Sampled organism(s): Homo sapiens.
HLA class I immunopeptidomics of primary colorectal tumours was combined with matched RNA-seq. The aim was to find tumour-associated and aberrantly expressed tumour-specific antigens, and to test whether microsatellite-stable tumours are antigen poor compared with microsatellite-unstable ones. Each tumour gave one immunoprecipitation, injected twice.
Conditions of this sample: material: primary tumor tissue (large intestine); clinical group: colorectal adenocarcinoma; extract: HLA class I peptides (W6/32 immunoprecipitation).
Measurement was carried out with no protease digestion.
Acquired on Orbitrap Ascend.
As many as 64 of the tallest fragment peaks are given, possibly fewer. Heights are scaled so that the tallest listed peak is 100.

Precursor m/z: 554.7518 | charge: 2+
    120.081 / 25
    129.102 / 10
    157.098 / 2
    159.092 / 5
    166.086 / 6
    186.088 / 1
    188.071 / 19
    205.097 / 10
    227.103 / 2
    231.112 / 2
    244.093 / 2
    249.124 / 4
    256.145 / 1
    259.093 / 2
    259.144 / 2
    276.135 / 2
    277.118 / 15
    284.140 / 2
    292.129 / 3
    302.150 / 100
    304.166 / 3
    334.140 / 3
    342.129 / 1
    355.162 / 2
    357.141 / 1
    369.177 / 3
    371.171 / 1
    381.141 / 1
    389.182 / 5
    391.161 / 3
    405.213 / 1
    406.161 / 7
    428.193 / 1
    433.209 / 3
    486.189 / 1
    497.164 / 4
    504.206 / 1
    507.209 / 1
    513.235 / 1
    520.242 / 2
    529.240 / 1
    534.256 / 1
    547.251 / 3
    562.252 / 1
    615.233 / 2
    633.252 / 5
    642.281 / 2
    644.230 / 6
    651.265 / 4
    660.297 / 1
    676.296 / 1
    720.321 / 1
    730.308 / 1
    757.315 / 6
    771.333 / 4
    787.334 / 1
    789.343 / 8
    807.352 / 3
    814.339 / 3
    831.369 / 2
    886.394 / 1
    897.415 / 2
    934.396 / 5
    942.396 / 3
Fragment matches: 205.10 = y1, 547.25 = y4, 334.14 = b3, 433.21 = b4, 562.25 = b5, 676.30 = b6, 529.24 = y4-H2O, 886.39 = b8-H2O, 405.21 = a4, 534.26 = a5, 120.08 = Imm-F, 159.09 = Imm-W
Assignment: ADFVENVEW
Estimated confidence: probable
Runners-up: none found
Chemical formula: C51H69N11O17; Calculated monoisotopic mass: 1107.4873 Da; Precursor mass error: +1.6 ppm; Intensity explained: 17%; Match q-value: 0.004; From protein: Neuronal acetylcholine receptor subunit alpha-10 (CHRNA10, Q9GZZ6); Position in protein: 194-202; Order not shown by the fragments: A1-F3, V7-E8